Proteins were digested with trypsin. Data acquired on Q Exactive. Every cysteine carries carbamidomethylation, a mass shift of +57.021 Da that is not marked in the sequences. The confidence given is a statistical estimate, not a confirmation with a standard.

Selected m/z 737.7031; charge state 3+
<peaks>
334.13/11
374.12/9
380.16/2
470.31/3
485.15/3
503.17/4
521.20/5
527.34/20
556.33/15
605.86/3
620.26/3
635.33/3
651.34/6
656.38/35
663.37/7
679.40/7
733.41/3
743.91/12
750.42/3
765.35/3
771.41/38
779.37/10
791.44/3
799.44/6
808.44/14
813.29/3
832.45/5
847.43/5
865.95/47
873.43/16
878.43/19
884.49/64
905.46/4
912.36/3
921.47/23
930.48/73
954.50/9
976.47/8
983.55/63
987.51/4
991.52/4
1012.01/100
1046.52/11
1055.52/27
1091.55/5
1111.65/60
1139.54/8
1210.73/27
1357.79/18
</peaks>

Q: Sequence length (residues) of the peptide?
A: It has 19 residues.

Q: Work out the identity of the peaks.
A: y17²⁺ (1012.01); y16²⁺ (930.48); y8 (884.49); y9 (983.55); y10 (1111.65); y15²⁺ (865.95); y7 (771.41); y6 (656.38); y18²⁺ (1055.52); y11 (1210.73); y16-H2O²⁺ (921.47); y5 (527.34); y12 (1357.79); y10²⁺ (556.33); y14²⁺ (808.44); y13²⁺ (743.91); y18-H2O²⁺ (1046.52); int EDE (374.12); y12²⁺ (679.40); y14-H2O²⁺ (799.44); y11²⁺ (605.86); y4 (470.31)

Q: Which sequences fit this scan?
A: TSYEDEEFVKVLDEGVVPR, probability 99%